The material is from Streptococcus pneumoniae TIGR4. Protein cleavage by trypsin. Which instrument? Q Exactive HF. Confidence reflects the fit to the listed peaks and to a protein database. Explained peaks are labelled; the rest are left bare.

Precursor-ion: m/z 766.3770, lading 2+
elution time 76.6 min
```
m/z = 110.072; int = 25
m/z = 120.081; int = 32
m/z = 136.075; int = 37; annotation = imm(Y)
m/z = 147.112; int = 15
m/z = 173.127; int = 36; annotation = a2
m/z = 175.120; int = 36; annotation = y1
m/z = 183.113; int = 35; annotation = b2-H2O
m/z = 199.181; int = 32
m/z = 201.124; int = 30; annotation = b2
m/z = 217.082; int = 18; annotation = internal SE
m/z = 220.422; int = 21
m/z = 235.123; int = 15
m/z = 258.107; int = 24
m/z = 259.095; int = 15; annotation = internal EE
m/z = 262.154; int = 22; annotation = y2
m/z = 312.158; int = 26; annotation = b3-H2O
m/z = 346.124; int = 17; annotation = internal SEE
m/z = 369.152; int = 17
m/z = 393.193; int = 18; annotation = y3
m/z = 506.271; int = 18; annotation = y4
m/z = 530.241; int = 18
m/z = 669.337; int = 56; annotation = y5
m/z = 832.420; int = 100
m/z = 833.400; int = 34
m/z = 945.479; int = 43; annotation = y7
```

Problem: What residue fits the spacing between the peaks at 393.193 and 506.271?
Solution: The observed gap, 113.078, agrees with the residue mass of leucine or isoleucine (L/I), 113.084.

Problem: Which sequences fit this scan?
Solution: ISEEQLYYLMSR
Conf.: secure

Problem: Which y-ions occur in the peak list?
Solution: y1, y2, y3, y4, y5 and y7.